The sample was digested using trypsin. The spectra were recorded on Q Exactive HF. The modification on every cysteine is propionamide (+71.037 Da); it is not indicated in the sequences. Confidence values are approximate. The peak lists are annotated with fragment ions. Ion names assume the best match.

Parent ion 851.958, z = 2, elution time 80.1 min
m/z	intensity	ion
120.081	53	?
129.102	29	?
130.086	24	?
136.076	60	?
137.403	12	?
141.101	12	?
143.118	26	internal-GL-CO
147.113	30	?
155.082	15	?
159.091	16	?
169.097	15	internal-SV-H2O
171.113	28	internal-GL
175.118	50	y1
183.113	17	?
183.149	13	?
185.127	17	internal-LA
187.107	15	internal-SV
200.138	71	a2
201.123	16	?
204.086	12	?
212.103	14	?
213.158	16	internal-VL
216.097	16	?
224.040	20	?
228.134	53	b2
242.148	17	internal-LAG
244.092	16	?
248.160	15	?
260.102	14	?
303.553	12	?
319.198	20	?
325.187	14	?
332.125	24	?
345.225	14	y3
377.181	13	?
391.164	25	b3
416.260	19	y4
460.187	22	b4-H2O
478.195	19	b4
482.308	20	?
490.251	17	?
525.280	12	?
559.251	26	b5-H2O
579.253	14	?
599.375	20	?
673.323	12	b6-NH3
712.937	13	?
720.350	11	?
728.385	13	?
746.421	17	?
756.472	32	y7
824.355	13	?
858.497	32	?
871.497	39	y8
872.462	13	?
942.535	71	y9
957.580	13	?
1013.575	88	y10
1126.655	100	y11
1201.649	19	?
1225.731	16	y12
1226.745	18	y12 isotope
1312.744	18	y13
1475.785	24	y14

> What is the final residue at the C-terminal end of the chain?
Residue: arginine (R).

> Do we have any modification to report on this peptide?
Yes. What should be reported: dioxidation on M3.

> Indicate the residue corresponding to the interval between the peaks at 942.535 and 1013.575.
With a residue mass of 71.037, alanine (A) matches the gap of 71.040.

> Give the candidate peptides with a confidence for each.
NIM(diox)SVLAADNLLAGLR
Estimated confidence: 0.90

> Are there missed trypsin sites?
None present.

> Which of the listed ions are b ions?
b2, b3 and b4.